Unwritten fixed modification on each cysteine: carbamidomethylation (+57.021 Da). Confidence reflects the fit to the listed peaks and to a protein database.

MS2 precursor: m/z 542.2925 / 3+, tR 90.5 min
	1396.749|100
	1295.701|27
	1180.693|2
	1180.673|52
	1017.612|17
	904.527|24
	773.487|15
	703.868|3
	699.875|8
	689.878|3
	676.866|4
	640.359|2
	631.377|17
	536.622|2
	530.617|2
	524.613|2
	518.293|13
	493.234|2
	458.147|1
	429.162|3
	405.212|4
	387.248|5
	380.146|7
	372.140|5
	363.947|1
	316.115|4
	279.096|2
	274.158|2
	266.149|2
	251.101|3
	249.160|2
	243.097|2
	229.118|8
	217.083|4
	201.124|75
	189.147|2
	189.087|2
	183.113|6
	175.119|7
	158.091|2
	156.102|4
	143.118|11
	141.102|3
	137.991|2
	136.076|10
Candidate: DLTDYLMK[Methyl]ILTER (90%)
PTMs: methylation on K8
Chemical formula: C72H121N17O23S
Matched intensity: 85%
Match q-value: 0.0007
Measured neutral mass: 1623.856 Da
Residues whose order the peaks leave open: D1-L2, T11-E12
Peak assignments: 136.076 = imm. Y, 158.091 = y1-17, 175.119 = y1, 189.087 = internal TD-28, 201.124 = a2, 217.083 = internal TD, 229.118 = b2, 251.101 = internal DY-28, 274.158 = internal MK[Methyl], 279.096 = internal DY, 380.146 = internal TDY, 387.248 = y6(2+), 405.212 = y3, 518.293 = y4, 536.622 = precursor-17(3+), 631.377 = y5, 689.878 = y11-18(2+), 773.487 = y6, 904.527 = y7, 1017.612 = y8, 1180.673 = y9, 1295.701 = y10, 1396.749 = y11

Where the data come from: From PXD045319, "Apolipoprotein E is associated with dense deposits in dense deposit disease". The sample under study is from Homo sapiens. Sample details: material: laser-microdissected glomeruli (FFPE kidney biopsy). Digestion was done with trypsin.